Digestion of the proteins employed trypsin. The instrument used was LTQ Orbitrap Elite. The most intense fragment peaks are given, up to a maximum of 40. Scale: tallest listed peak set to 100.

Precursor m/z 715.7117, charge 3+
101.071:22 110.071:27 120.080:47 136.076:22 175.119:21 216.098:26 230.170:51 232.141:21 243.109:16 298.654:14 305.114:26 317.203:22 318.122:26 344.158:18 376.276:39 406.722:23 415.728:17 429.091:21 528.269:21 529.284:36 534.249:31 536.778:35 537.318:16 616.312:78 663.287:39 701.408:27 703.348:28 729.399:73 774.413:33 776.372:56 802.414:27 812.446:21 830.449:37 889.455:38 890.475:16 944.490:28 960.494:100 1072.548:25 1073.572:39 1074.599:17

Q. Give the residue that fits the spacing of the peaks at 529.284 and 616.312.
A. A difference of 87.028 is observed; it matches serine (S), residue mass 87.032.

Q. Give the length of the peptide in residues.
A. It contains 17 residues.

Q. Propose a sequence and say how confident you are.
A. (tmt)-SPDSITNQIALLEAQC(cam)R (confident, 99%)

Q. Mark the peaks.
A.
960.494,y8+
616.312,b4+
729.399,b5+
776.372,y6+
230.170,intact tag
1073.572,y9+
663.287,y5+
889.455,y7+
830.449,b6+
529.284,b3+
534.249,y4+
944.490,b7+
701.408,a5+
318.122,y2-NH3+
216.098,int(TN)
1072.548,b8+
101.071,immonium Q
317.203,b1+
175.119,y1+
812.446,b6-H2O+
344.158,int(TNQ)
243.109,int(NQ)

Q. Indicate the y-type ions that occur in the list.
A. y1, y4, y5, y6, y7, y8 and y9.

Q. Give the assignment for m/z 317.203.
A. For m/z 317.203, the assignment is b1+: the first residue (S), charge 1+.

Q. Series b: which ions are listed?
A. b1, b3, b4, b5, b6, b7 and b8.

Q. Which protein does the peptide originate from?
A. Structural maintenance of chromosomes protein (Smc4, A0A8I5ZMN6), residues 1066 to 1082.